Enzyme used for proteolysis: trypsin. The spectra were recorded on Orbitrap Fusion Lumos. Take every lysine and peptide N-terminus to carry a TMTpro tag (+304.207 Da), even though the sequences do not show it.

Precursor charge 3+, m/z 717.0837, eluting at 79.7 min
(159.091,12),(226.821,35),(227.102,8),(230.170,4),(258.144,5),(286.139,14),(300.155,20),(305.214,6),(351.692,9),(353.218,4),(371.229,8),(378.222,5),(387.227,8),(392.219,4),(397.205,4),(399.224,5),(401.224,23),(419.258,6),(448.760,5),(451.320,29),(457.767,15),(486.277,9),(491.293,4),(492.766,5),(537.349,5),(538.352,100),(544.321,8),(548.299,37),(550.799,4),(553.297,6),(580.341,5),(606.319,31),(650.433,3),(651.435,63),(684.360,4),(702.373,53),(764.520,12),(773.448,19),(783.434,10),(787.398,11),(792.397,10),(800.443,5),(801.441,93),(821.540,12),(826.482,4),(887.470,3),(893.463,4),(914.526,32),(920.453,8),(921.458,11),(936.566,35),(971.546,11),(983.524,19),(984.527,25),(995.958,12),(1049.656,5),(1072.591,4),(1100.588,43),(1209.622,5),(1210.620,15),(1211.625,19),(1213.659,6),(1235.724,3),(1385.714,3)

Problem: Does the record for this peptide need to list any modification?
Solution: Yes, the peptide has deamidation on N10.

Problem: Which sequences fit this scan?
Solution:
  NEPGVLGEIN(deam)GLISK (confident)

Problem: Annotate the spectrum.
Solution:
ion	m/z
internal-EP	227.102
internal-IN(deam)G	286.139
internal-LGE	300.155
whole tag	305.214
internal-GLIS	371.229
internal-VLGE	399.224
b1	419.258
y1	451.320
y2	538.352
b2	548.299
internal-PGVLGE	553.297
y3	651.435
b4-H2O	684.360
b4	702.373
y4	764.520
a5	773.448
b5-H2O	783.434
b5	801.441
y5	821.540
b6	914.526
y6	936.566
b7	971.546
y7	1049.656
a8	1072.591
b8	1100.588
y9	1235.724
b11	1385.714

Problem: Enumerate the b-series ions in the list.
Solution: b1, b2, b4, b5, b6, b7, b8 and b11.

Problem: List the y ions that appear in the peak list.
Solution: y1, y2, y3, y4, y5, y6, y7 and y9.

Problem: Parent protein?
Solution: D-3-phosphoglycerate dehydrogenase (serA, Q6MJ91), residues 339 to 353.

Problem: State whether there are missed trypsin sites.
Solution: No missed cleavages.